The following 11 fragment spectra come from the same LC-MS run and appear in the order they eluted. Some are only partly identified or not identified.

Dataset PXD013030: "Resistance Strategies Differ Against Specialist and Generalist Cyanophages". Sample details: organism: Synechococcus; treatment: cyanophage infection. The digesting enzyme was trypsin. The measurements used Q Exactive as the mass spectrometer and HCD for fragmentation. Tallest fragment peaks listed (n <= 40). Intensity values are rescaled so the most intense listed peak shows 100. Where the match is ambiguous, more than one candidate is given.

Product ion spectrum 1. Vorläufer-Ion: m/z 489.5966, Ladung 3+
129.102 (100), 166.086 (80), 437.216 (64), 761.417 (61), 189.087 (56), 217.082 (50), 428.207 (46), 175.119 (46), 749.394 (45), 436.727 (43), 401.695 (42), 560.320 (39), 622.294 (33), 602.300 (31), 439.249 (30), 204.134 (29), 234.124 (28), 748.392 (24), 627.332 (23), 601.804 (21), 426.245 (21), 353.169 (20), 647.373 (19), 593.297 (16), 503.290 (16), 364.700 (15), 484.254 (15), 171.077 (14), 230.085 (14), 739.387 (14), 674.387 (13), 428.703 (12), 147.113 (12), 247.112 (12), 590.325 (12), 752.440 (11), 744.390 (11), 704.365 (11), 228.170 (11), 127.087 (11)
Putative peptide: [Carbamidomethyl]-RPGGFRPGAPGGQR
Certainty: very weak, 35%
Close rivals: something else [moderate, 65%]
Neutral mass: 1465.768 Da
Peak annotations: 175.119 y1+; 364.700 b6++; 627.332 y13++; 739.387 y8+

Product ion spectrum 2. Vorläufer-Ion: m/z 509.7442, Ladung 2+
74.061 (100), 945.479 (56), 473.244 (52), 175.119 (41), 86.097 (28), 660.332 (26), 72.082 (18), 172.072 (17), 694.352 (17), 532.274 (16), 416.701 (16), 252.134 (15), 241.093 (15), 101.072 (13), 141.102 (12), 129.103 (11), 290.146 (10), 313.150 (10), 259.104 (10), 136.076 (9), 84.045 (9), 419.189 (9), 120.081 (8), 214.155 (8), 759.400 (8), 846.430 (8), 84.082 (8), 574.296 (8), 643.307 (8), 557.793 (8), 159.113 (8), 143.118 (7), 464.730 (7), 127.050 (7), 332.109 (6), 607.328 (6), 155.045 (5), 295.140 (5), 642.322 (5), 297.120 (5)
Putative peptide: TN[Deamidated]DIENVGR
Certainty: very weak, 25%
Close rivals: something else [moderate, 75%]
Neutral mass: 1017.474 Da
Peak annotations: 72.082 imm. V; 74.061 a1+; 84.045 imm. E-H2O; 86.097 imm. L/I; 175.119 y1+; 332.109 b3+; 574.296 y5+

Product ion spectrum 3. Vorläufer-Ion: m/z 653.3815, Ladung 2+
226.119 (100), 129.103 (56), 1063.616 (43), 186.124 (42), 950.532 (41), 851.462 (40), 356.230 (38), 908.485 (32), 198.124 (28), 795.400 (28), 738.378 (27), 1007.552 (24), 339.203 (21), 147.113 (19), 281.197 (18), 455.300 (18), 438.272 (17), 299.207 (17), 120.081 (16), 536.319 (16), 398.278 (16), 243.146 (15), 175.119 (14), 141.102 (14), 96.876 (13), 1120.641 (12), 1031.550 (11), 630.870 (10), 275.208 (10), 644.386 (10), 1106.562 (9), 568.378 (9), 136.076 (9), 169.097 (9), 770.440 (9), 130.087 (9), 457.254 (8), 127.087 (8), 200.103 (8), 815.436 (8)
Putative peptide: [Carbamidomethyl]-GKLVLSDFNKK
Certainty: weak, 45%
Close rivals: GK[Carbamidomethyl]LVLSDFNKK [very weak, 25%]; something else [very weak, 30%]
The site of the modification is ambiguous.
Neutral mass: 1304.748 Da
Peak annotations (top candidate): 120.081 imm. F; 129.103 y1-H2O+; 130.087 y1-NH3+; 147.113 y1+; 226.119 b2-NH3+; 243.146 b2+; 275.208 y2+; 339.203 b3-NH3+; 356.230 b3+; 438.272 b4-NH3+; 455.300 b4+; 536.319 y4+; 568.378 b5+; 738.378 y6+; 770.440 b7+; 851.462 y7+; 950.532 y8+; 1031.550 b9+; 1063.616 y9+

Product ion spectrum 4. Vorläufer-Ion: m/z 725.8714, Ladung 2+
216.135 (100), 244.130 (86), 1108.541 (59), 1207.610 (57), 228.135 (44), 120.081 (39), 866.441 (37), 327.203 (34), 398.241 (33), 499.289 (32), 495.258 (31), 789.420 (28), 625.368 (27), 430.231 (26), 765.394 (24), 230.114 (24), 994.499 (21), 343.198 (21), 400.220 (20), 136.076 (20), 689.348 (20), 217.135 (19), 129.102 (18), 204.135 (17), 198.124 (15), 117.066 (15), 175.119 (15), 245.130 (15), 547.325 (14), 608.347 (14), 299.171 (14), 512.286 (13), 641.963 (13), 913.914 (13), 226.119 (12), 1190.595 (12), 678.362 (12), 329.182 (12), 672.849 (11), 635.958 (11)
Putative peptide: [Carbamidomethyl]-SVVNQTSMSATIR
Certainty: moderate, 65%
Close rivals: something else [very weak, 35%]
Neutral mass: 1449.728 Da
Peak annotations: 117.066 a1+; 175.119 y1+; 216.135 a2+; 226.119 b2-H2O+; 230.114 internal-QT; 244.130 b2+; 343.198 b3+; 547.325 y5+; 678.362 y6+; 765.394 y7+; 866.441 y8+; 994.499 y9+; 1108.541 y10+; 1190.595 y11-NH3+; 1207.610 y11+

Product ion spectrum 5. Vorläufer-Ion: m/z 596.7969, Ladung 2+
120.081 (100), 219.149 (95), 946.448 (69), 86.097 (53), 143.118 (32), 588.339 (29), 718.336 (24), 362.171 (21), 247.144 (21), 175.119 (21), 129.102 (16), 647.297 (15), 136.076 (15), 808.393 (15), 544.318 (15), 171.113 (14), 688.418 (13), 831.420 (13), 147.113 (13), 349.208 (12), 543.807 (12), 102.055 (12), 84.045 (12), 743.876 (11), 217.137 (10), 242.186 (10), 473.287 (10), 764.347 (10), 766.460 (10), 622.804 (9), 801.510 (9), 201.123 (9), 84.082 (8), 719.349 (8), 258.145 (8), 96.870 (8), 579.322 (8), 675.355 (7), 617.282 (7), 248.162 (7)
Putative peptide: FVDLANAADEK
Certainty: very strong, 99%
Share of listed intensity explained: 61%
Backbone bonds with an ion: 5 of 10
Neutral mass: 1191.579 Da
Stretches of unproven order: F1-V2, N6-E10
Peak annotations: 84.045 imm. E-H2O; 84.082 imm. K-NH3; 86.097 imm. L/I; 102.055 imm. E; 120.081 imm. F; 129.102 y1-H2O+; 147.113 y1+; 219.149 a2+; 247.144 b2+; 258.145 y2-H2O+; 362.171 b3+; 647.297 y6+; 718.336 y7+; 831.420 y8+; 946.448 y9+

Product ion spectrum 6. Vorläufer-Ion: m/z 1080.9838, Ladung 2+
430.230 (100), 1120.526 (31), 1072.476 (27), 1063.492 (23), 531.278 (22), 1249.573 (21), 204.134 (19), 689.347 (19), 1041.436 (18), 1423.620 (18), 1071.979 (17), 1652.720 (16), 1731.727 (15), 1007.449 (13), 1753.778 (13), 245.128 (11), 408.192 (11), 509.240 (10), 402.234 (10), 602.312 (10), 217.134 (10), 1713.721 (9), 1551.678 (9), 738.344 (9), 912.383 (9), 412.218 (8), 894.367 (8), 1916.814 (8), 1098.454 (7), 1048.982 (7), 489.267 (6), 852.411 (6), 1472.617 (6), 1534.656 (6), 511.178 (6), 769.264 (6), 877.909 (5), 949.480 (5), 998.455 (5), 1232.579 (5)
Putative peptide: unassigned
Neutral mass: 2159.953 Da

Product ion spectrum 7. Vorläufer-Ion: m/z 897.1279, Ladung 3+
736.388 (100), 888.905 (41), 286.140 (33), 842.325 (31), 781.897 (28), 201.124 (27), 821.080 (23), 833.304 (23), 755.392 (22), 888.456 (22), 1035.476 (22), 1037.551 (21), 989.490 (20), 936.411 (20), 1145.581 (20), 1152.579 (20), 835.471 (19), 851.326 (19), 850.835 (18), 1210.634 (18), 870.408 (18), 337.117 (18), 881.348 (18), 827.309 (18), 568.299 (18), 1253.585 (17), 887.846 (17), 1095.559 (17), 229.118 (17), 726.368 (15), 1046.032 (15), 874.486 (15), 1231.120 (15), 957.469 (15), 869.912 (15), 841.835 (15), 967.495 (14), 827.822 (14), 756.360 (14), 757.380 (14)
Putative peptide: VEN[Deamidated]GVVIKDGDPIYLSADREDEVR
Certainty: very weak, 35%
Close rivals: VENGVVIKDGDPIYLSADREDEVR as its M+1 isotope [very weak, 25%]; something else [weak, 40%]
The extra dalton could be deamidation or an isotope peak.
Neutral mass: 2688.362 Da
Peak annotations (top candidate): 201.124 a2+; 229.118 b2+; 781.897 y13++; 821.080 y22+++; 989.490 y17++; 1046.032 y18++; 1095.559 y19++; 1231.120 y22++

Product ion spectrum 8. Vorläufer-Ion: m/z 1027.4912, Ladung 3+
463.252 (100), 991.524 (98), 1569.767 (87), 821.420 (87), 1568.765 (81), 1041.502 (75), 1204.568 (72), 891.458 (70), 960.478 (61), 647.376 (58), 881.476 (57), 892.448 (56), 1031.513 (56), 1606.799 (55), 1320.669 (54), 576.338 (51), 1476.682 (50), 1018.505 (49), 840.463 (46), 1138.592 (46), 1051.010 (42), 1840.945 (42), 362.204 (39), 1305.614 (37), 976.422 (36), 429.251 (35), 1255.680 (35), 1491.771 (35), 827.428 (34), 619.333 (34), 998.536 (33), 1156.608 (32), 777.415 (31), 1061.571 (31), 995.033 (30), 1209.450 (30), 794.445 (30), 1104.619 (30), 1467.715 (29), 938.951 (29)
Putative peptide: FPLAPSNISAGTVSC[Carbamidomethyl]TGNTYC[Carbamidomethyl]SFALTNTK as its M+1 isotope
Certainty: very strong, 99%
Share of listed intensity explained: 42%
Backbone bonds with an ion: 15 of 28
Neutral mass: 3079.452 Da (M+1 peak)
Stretches of unproven order: F1-A4, P5-I8, S9-A10, G11-T12, S14-T16, G17-N18, N27-K29
Peak annotations: 362.204 y3+; 429.251 b4+; 463.252 y4+; 576.338 y5+; 647.376 y6+; 777.415 y7-NH3+; 794.445 y7+; 840.463 b8+; 881.476 y8+; 998.536 b10+; 1041.502 y9+; 1138.592 b12-H2O+; 1156.608 b12+; 1204.568 y10+; 1255.680 b13+; 1305.614 y11+; 1476.682 y13+

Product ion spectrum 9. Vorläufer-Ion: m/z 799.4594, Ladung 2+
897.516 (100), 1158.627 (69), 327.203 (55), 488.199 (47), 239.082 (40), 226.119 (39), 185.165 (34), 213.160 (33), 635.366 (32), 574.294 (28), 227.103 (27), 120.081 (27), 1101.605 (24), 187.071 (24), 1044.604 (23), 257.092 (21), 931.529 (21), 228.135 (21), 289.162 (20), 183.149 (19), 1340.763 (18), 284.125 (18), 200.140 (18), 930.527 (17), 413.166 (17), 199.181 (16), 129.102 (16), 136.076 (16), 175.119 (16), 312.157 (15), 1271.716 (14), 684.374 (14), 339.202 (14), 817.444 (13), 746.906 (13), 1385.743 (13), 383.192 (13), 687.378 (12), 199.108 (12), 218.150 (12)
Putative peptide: VLNLGGFPLIGIN[Deamidated]NR
Certainty: strong, 85%
Close rivals: VLNLGGFPLIGINN[Deamidated]R [very weak, 10%]
The site of the modification is ambiguous.
Share of listed intensity explained: 50%
Backbone bonds with an ion: 9 of 14
Neutral mass: 1596.904 Da
Stretches of unproven order: V1-L2, G6-F7, P8-L9, G11-N13
Peak annotations (top candidate): 120.081 imm. F; 175.119 y1+; 185.165 a2+; 200.140 internal-LN-CO; 213.160 b2+; 228.135 internal-LN; 289.162 y2+; 327.203 b3+; 574.294 y5+; 684.374 b7-NH3+; 687.378 y6+; 897.516 y8+; 1101.605 y10+; 1158.627 y11+; 1271.716 y12+; 1385.743 y13+

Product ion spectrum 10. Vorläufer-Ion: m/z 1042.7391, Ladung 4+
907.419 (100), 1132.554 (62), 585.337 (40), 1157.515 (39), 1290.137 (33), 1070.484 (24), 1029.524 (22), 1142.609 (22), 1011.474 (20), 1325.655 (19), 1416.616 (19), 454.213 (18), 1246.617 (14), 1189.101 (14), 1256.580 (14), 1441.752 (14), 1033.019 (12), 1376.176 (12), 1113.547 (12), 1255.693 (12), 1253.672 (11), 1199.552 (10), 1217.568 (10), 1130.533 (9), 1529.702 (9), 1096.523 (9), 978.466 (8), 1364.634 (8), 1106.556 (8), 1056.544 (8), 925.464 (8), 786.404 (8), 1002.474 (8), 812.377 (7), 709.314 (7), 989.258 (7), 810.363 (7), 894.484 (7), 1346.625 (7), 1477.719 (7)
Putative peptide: VLSGSVDQTDQSFLDDDQIGQGFALLC[Carbamidomethyl]VSYPTSDC[Carbamidomethyl]SIK as its M+2 isotope
Certainty: strong, 85%
Close rivals: something else [very weak, 15%]
Share of listed intensity explained: 44%
Backbone bonds with an ion: 14 of 37
Neutral mass: 4166.927 Da (M+2 peak)
Stretches of unproven order: V1-Q8, T9-D10, D15-L25, S33-K38
Peak annotations: 454.213 y8++; 709.314 y6+; 786.404 b8+; 810.363 y7+; 907.419 y8+; 1002.474 b10+; 1070.484 y9+; 1130.533 b11+; 1157.515 y10+; 1199.552 b12-H2O+; 1217.568 b12+; 1256.580 y11+; 1346.625 b13-H2O+; 1364.634 b13+; 1416.616 y12+; 1477.719 b14+; 1529.702 y13+

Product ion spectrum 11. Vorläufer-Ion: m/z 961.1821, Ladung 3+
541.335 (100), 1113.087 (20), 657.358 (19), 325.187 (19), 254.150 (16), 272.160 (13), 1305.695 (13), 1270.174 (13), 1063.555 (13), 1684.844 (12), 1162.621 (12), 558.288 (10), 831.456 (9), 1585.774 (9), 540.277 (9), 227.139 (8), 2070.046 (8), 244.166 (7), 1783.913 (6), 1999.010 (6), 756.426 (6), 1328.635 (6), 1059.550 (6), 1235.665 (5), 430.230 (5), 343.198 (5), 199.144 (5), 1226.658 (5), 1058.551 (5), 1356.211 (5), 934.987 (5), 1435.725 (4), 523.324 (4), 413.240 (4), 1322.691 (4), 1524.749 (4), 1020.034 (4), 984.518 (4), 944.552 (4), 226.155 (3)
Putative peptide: [Carbamidomethyl]-LTASQVVSAVGEVLAERDTEIDPPLSK
Certainty: weak, 40%
Close rivals: something else [weak, 60%]
Neutral mass: 2880.524 Da
Peak annotations: 199.144 internal-VV; 244.166 a2+; 254.150 b2-H2O+; 272.160 b2+; 325.187 b3-H2O+; 343.198 b3+; 413.240 internal-EVLA; 430.230 b4+; 523.324 y5-H2O+; 540.277 b5-H2O+; 541.335 y5+; 558.288 b5+; 657.358 b6+; 756.426 b7+; 934.987 y17++; 984.518 y18++; 1020.034 y19++; 1063.555 y20++; 1113.087 y21++; 1162.621 y22++; 1226.658 y23++; 1270.174 y24++; 1305.695 y25++; 1356.211 y26++